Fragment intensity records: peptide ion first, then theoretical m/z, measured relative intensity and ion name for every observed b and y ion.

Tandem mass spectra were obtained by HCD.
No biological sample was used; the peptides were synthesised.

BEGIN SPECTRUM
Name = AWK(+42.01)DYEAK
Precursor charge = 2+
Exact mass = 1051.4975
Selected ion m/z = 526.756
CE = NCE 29
mz | Intensity (%) | label
147.113 | 6 | y1
218.150 | 17 | y2
258.124 | 29 | b2
347.193 | 4 | y3
398.198 | 5 | y6++
428.229 | 8 | b3
491.237 | 30 | y7++
510.256 | 12 | y4
543.256 | 2 | b4
625.283 | 33 | y5
795.388 | 100 | y6
835.362 | 2 | b6
981.468 | 4 | y7
END SPECTRUM

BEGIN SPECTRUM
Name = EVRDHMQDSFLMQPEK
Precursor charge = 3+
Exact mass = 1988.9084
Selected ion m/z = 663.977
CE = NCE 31
mz | Intensity (%) | label
147.113 | 28 | y1
229.118 | 4 | b2
319.156 | 18 | b5++
373.208 | 100 | y3
384.677 | 8 | b6++
448.706 | 40 | b7++
500.246 | 6 | b4
501.267 | 5 | y4
506.219 | 46 | b8++
549.735 | 35 | b9++
623.269 | 32 | b10++
632.307 | 34 | y5
637.305 | 57 | b5
679.812 | 35 | b11++
745.391 | 34 | y6
768.346 | 21 | b6
892.460 | 22 | y7
979.492 | 20 | y8
1011.431 | 7 | b8
1094.519 | 27 | y9
1222.577 | 6 | y10
END SPECTRUM

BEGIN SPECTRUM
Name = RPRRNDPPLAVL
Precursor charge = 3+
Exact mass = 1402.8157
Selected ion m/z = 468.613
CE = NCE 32
mz | Intensity (%) | label
132.102 | 23 | y1
231.170 | 9 | y2
254.161 | 2 | b2
283.685 | 13 | b4++
340.707 | 4 | b5++
398.220 | 91 | b6++
446.747 | 1 | b7++
495.273 | 1 | b8++
512.344 | 1 | y5
551.815 | 16 | b9++
587.334 | 100 | b10++
609.397 | 27 | y6
636.868 | 20 | b11++
795.433 | 23 | b6
END SPECTRUM

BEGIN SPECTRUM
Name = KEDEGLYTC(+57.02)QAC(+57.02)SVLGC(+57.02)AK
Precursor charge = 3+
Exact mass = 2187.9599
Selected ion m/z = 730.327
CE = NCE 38
mz | Intensity (%) | label
147.113 | 14 | y1
218.150 | 23 | y2
258.145 | 6 | b2
373.172 | 10 | b3
378.181 | 29 | y3
435.202 | 100 | y4
468.719 | 9 | b8++
502.214 | 7 | b4
548.286 | 80 | y5
548.734 | 1 | b9++
559.236 | 11 | b5
647.354 | 29 | y6
672.320 | 62 | b6
734.387 | 48 | y7
835.383 | 38 | b7
894.417 | 49 | y8
936.431 | 19 | b8
965.454 | 32 | y9
1093.513 | 8 | y10
1096.462 | 6 | b9
1224.520 | 2 | b10
1253.544 | 1 | y11
1295.557 | 3 | b11
END SPECTRUM

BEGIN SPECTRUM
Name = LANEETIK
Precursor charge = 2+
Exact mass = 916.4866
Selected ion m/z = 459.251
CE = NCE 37
mz | Intensity (%) | label
147.113 | 59 | y1
185.128 | 54 | b2
260.197 | 39 | y2
299.171 | 5 | b3
361.245 | 61 | y3
428.214 | 2 | b4
490.287 | 40 | y4
619.330 | 26 | y5
658.304 | 3 | b6
733.373 | 81 | y6
804.410 | 100 | y7
END SPECTRUM

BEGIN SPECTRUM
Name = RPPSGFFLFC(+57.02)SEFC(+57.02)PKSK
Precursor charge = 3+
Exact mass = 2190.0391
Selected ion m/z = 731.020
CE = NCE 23
mz | Intensity (%) | label
147.113 | 9 | y1
234.145 | 10 | y2
383.699 | 4 | y6++
395.206 | 12 | b7++
448.221 | 3 | y7++
451.748 | 33 | b8++
459.293 | 31 | y4
491.737 | 9 | y8++
525.282 | 22 | b9++
571.752 | 24 | y9++
605.297 | 14 | b10++
619.323 | 17 | y5
642.336 | 13 | b6
645.286 | 32 | y10++
648.813 | 5 | b11++
701.828 | 7 | y11++
713.335 | 23 | b12++
766.392 | 22 | y6
775.363 | 4 | y12++
786.869 | 9 | b13++
789.404 | 34 | b7
866.884 | 10 | b14++
895.434 | 16 | y7
902.488 | 54 | b8
979.458 | 7 | b16++
982.466 | 100 | y8
1017.976 | 9 | y17++
1022.974 | 10 | b17++
1049.557 | 31 | b9
1142.497 | 33 | y9
1209.587 | 6 | b10
1289.565 | 14 | y10
1296.619 | 2 | b11
1402.649 | 3 | y11
1425.662 | 3 | b12
END SPECTRUM

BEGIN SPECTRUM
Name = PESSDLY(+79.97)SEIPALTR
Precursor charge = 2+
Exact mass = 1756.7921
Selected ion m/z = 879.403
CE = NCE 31
mz | Intensity (%) | label
175.119 | 9 | y1
227.103 | 27 | b2
276.167 | 6 | y2
314.135 | 18 | b3
389.251 | 4 | y3
401.167 | 5 | b4
460.288 | 5 | y4
516.194 | 24 | b5
557.341 | 100 | y5
629.278 | 8 | b6
670.425 | 21 | y6
799.467 | 7 | y7
872.307 | 9 | b7
886.499 | 42 | y8
1088.382 | 10 | b9
1129.529 | 37 | y9
1201.466 | 9 | b10
1242.613 | 28 | y10
1357.640 | 11 | y11
1444.672 | 9 | y12
1531.704 | 21 | y13
END SPECTRUM

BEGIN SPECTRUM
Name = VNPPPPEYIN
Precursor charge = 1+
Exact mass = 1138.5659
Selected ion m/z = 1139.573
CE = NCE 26
mz | Intensity (%) | label
214.119 | 2 | b2
408.224 | 3 | b4
505.277 | 1 | b5
732.356 | 14 | y6
829.409 | 15 | y7
894.436 | 1 | b8
926.462 | 100 | y8
1007.520 | 2 | b9
END SPECTRUM